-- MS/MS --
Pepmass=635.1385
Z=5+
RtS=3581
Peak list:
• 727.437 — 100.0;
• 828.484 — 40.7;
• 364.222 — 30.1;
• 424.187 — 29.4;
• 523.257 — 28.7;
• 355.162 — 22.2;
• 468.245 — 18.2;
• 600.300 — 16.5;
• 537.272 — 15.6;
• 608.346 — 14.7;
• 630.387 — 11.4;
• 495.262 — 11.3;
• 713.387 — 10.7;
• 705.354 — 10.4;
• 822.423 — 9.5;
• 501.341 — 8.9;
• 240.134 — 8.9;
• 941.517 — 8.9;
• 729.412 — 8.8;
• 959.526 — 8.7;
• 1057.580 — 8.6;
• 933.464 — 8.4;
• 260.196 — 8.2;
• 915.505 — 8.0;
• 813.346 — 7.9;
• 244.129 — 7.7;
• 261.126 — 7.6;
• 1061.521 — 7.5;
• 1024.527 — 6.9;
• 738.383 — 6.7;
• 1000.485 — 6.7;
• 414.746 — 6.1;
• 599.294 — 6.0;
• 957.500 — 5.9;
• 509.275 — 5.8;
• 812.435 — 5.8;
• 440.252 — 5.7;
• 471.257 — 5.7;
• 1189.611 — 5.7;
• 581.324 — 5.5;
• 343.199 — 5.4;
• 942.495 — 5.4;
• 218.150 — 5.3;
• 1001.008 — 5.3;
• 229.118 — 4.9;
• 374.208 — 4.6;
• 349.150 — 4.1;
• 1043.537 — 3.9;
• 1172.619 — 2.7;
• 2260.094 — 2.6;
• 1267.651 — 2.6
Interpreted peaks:
mz,ion
229.118,b(2)
244.129,int(DK)
260.196,y(2)
349.150,int(GYQ)
355.162,int(PEQ)
364.222,y(6)++
414.746,y(7)++
468.245,int(PEQI)
471.257,b(4)
501.341,y(4)
600.300,b(5)
630.387,y(5)
705.354,b(18)+++
713.387,b(6)
727.437,y(6)
738.383,b(19)+++
822.423,b(14)++
828.484,y(7)
933.464,b(8)
941.517,y(8)-H2O
942.495,y(8)-NH3
959.526,y(8)
1061.521,b(9)
1172.619,y(10)
1189.611,b(10)
Rank 1: IDKNEIGYQKPLDEKEVNVMTPEQILK
Probability: 99%
Alternative assignments: none
Modified residues: none | Chemical formula: C140H231N35O46S | Monoisotopic mass: 3170.6533 Da | Precursor error: +0.9 ppm | Explained intensity: 62% | Bond coverage: 16 of 26 | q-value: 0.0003 | Protein match: DNA/RNA-binding protein ALBA2 (ALBA2, Q8IDN4) | Protein's organism: Plasmodium falciparum | Precursor neutral mass: 3170.656 Da

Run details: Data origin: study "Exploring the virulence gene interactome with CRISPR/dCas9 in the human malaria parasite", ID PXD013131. The origin of the sample is Plasmodium falciparum 3D7. Recorded for this sample: strain: 3D7. Proteins were digested with trypsin. Fragment spectra were generated by HCD and measured on Q Exactive HF-X.